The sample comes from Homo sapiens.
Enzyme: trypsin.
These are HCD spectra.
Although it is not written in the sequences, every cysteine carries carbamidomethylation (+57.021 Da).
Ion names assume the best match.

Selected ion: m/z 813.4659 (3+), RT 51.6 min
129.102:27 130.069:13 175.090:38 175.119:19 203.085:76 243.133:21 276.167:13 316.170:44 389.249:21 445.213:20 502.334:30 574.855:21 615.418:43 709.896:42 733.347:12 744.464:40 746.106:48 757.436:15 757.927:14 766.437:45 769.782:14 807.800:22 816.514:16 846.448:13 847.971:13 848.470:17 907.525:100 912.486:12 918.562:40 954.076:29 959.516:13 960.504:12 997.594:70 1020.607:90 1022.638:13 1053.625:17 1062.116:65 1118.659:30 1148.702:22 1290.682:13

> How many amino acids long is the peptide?
21 residues.

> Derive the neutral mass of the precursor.
Neutral mass: 2437.376 Da; formula: (m/z − 1.00728) × 3.

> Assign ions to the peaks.
175.119 -> y(1) +R | 276.167 -> y(2) +T | 389.249 -> y(3) +I | 502.334 -> y(4) +I | 615.418 -> y(5) +L | 744.464 -> y(6) +E | 907.525 -> y(7) +Y | 1020.607 -> y(8) +L | 1148.702 -> y(9) +K | 574.855 -> y(9)(2+) | 816.514 -> y(13)(2+) | 918.562 -> y(15)(2+) +GF | 954.076 -> y(16)(2+) +A | 997.594 -> y(17)(2+) +S | 1062.116 -> y(18)(2+) +E | 1118.659 -> y(19)(2+) +I | 746.106 -> y(19)(3+) | 769.782 -> y(20)(3+) +A | 203.085 -> b(2) +MA | 316.170 -> b(3) +I | 445.213 -> b(4) +E | 1290.682 -> b(12) | 709.896 -> b(13)(2+) +K | 766.437 -> b(14)(2+) +L | 847.971 -> b(15)(2+) +Y | 912.486 -> b(16)(2+) +E | 757.436 -> b(14)-18(2+) | 757.927 -> b(14)-17(2+) | 175.090 -> a(2) | 807.800 -> precursor-17(3+) | 243.133 -> internal-IE | 848.470 -> b(15)(2+)+i

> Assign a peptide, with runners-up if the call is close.
MAIESAGFKLNKKLYELIITR
Reliability: 99%